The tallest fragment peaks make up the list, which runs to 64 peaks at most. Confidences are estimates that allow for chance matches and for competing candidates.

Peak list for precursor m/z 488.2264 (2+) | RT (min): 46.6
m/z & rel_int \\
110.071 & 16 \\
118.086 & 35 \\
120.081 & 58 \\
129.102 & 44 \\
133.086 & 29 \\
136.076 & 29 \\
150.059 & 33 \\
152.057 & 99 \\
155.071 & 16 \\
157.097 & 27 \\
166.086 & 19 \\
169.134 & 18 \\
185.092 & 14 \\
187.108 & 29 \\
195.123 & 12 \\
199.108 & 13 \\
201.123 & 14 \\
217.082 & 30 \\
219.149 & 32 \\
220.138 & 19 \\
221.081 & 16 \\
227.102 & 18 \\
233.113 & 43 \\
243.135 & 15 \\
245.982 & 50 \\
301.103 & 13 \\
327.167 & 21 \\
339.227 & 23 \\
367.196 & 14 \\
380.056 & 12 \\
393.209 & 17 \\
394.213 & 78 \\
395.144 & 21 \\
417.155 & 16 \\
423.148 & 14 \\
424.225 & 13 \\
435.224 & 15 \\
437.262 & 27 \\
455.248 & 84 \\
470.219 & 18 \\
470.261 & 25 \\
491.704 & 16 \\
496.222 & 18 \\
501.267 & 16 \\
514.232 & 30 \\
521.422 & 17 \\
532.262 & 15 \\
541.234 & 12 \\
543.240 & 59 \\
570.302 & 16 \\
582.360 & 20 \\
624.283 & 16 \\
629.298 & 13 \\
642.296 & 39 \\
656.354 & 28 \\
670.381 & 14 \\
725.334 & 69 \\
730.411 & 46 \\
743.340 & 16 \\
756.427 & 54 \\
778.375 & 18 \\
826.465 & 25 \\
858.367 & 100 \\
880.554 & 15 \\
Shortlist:
- SPMPTQTDV, probability 98%
Chemical formula: C40H66N10O16S; Mass error: +0.4 ppm; Protein: EH domain-binding protein 1 (EHBP1, Q8NDI1); Location: 126-134; Organism: Homo sapiens; Stretches of unproven order: S1-P2, M3-T5
Peak identities: 118.086 [y1]; 157.097 [a2]; 185.092 [b2]; 233.113 [y2]; 327.167 [PTQ internal]; 496.222 [b5-H2O]; 514.232 [b5]; 543.240 [PTQTD internal]; 624.283 [b6-H2O]; 642.296 [b6]; 725.334 [b7-H2O]; 743.340 [b7]; 858.367 [b8]

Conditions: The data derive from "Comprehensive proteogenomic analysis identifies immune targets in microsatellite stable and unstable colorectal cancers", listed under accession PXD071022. Taxonomy: Homo sapiens. Sample details: material: primary tumor tissue (colon); clinical group: mucinous adenocarcinoma; extract: HLA class I peptides (W6/32 immunoprecipitation). No protease was added before measurement. The experiment used Orbitrap Ascend as its mass spectrometer.